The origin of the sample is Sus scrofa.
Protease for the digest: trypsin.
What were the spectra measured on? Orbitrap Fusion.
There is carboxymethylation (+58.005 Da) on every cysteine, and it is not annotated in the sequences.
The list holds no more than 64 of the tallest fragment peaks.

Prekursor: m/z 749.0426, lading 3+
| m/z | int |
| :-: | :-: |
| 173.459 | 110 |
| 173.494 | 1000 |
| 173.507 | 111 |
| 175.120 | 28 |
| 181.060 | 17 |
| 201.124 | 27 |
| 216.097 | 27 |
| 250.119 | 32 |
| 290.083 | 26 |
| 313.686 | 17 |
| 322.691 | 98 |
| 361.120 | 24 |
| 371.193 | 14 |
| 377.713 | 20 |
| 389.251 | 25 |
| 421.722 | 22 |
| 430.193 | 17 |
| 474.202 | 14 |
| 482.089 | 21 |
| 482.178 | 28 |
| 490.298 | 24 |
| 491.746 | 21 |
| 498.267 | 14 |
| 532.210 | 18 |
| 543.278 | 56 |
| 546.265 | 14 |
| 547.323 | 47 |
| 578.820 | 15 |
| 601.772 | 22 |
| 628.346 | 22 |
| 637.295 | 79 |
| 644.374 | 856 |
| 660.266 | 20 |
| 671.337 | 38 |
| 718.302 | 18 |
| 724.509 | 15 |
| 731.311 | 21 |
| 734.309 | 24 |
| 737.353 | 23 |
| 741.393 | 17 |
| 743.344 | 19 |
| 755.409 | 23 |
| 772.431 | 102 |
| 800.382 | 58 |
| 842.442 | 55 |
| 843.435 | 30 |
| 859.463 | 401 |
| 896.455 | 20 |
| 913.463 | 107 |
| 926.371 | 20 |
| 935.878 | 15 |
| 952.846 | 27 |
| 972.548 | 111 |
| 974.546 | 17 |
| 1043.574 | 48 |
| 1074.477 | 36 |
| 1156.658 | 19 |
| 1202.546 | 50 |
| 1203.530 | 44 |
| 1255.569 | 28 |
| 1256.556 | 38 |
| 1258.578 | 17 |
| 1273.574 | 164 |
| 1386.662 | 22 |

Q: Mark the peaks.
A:
- 175.120: y1+ +R
- 389.251: y3+ +TL
- 490.298: y4+ +T
- 547.323: y5+ +G
- 644.374: y6+ +P
- 322.691: y6++
- 772.431: y7+ +Q
- 859.463: y8+ +S
- 972.548: y9+ +L
- 430.193: b5+
- 543.278: b6+ +I
- 671.337: b7+ +Q
- 800.382: b8+ +E
- 913.463: b9+ +L
- 1074.477: b10+ +C
- 1202.546: b11+ +Q
- 1273.574: b12+ +A
- 1386.662: b13+ +L
- 313.686: y6-H2O++
- 755.409: y7-NH3+
- 377.713: y7-H2O++
- 842.442: y8-NH3+
- 421.722: y8-NH3++
- 1255.569: b12-H2O+
- 1256.556: b12-NH3+
- 201.124: LS internal
- 216.097: SQ internal
- 290.083: CQ internal
- 361.120: CQA internal
- 371.193: IQE internal
- 474.202: LCQA internal
- 532.210: QELC internal

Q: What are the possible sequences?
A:
#1 LGDSGIQELCQALSQPGTTLR | 99%